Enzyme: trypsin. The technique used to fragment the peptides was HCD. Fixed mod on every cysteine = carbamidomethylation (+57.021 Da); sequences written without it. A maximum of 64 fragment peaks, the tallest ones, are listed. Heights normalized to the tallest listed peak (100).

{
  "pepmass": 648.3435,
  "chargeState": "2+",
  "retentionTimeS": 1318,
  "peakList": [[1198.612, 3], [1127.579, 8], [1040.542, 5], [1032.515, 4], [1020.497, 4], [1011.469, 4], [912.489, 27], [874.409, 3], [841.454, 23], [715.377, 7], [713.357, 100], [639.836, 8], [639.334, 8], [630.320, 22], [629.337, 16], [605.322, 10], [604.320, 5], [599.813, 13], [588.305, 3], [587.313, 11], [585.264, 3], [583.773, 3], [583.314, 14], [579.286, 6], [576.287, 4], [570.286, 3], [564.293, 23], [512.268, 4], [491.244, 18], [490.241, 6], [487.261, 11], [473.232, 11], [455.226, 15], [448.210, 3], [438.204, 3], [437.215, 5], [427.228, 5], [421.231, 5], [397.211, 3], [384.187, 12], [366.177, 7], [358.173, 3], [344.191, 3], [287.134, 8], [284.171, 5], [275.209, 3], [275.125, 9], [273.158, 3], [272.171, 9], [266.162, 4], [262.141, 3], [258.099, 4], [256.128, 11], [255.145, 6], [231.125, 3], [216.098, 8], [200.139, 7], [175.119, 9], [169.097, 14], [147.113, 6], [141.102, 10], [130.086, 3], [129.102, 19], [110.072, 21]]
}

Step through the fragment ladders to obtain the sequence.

The precursor ion at m/z 648.3435 carries charge 2+, so its neutral mass is 1294.672 Da.

y ions, from the C-terminus, starting at water plus a proton (19.018):
y1 175.119: +156.101 = R
y2 272.171: +97.052 = P
y4 487.261: +215.090 = possibly N + T, or Q + S
y6 713.357: +226.096 = possibly E + P
y7 841.454: +128.097 = K
y8 912.489: +71.035 = A
y9 1040.542: +128.053 = Q
y10 1127.579: +87.037 = S
y11 1198.612: +71.033 = A
MH+ minus the last y ion: 97.07 = P

b ladder as read from the N-terminus, with a proton (1.007) as the base:
b2 169.097: +168.090 = possibly A + P
b3 256.128: +87.031 = S
b4 384.187: +128.059 = Q
b5 455.226: +71.039 = A
b6 583.314: +128.088 = K

These singly charged ions give only part of the sequence: PASQAK{226.096}{215.090}PR.

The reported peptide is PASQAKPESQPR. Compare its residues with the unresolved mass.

Gap 226.096 -> PE (226.095)
Gap 215.090 -> SQ (215.091)
The whole peptide comes to 1294.663 Da, against 1294.672 measured.

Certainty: high, 99%
Assignments:
* 175.119 = y1
* 272.171 = y2
* 487.261 = y4
* 713.357 = y6
* 841.454 = y7
* 421.231 = y7(2+)
* 912.489 = y8
* 1040.542 = y9
* 1127.579 = y10
* 564.293 = y10(2+)
* 1198.612 = y11
* 599.813 = y11(2+)
* 169.097 = b2
* 256.128 = b3
* 384.187 = b4
* 455.226 = b5
* 583.314 = b6
* 255.145 = y2-NH3
* 512.268 = y9-NH3(2+)
* 366.177 = b4-H2O
* 437.215 = b5-H2O
* 141.102 = a2
* 427.228 = a5
* 639.334 = p-H2O(2+)
* 200.139 = AK internal
* 216.098 = SQ internal
* 287.134 = ASQ internal
* 358.173 = ASQA internal
* 639.836 = p-H2O(2+) 13C